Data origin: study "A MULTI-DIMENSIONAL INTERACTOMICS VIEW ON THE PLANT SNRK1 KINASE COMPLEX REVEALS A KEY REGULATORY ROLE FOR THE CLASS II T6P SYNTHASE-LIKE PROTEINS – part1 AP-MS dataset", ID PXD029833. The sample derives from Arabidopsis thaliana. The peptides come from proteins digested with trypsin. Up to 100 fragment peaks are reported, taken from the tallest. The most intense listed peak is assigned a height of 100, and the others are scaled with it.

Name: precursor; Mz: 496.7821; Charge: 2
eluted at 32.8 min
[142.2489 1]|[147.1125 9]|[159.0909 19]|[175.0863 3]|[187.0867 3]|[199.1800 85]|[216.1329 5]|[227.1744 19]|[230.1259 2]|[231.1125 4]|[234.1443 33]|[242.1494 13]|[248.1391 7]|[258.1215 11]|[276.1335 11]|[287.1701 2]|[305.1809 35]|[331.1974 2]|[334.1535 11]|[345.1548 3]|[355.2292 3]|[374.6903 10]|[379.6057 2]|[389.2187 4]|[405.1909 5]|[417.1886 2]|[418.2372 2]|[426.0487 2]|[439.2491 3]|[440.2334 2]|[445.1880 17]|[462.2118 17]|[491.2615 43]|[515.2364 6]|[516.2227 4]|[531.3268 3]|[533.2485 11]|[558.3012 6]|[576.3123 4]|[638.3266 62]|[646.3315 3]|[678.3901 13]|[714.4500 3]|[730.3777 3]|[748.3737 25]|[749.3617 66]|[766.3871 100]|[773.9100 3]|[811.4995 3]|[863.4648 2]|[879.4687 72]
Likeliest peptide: ILQFWASK
Confidence: confident, 99%
Modifications: none
Calculated monoisotopic mass: 991.5491 Da
Explained intensity: 88%
Backbone bonds with an ion: 7 of 7
Measured neutral mass: 991.550 Da
Residues whose order the peaks leave open: none
Peaks accounted for: 147.1125 -> y1 | 234.1443 -> y2 | 305.1809 -> y3 | 491.2615 -> y4 | 638.3266 -> y5 | 766.3871 -> y6 | 879.4687 -> y7 | 440.2334 -> y7++ | 227.1744 -> b2 | 355.2292 -> b3 | 216.1329 -> y2-H2O | 287.1701 -> y3-H2O | 748.3737 -> y6-H2O | 749.3617 -> y6-NH3 | 374.6903 -> y6-H2O++ | 199.1800 -> a2 | 230.1259 -> int WA-CO | 242.1494 -> int LQ | 248.1391 -> int QF-CO | 258.1215 -> int WA | 276.1335 -> int QF | 334.1535 -> int FW | 345.1548 -> int WAS | 389.2187 -> int LQF | 405.1909 -> int FWA | 462.2118 -> int QFW | 533.2485 -> int QFWA | 159.0909 -> imm. W